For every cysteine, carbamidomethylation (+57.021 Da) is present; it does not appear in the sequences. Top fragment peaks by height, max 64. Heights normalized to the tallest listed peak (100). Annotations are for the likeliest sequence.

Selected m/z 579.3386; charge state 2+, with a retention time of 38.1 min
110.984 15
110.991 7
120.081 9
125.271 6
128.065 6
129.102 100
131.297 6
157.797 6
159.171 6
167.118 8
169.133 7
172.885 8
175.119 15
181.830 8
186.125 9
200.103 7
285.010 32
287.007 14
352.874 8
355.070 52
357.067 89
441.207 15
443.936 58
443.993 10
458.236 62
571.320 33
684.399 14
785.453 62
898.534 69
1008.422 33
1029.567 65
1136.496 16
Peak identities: 175.12 (y1); 458.24 (y4); 571.32 (y5); 684.40 (y6); 785.45 (y7); 898.53 (y8); 1029.57 (y9); 441.21 (y4-NH3)
Possible identities:
* KMLTLLPGER: almost certain
Mass error: -1.0 ppm; Intensity explained: 39%; Bond coverage: 7 of 9; Protein: Aurora kinase A- and ninein-interacting protein (AUNIP, Q9H7T9); Position in protein: 35-44; Taxon: Homo sapiens

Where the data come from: Derived from Homo sapiens. The technique used to fragment the peptides was HCD.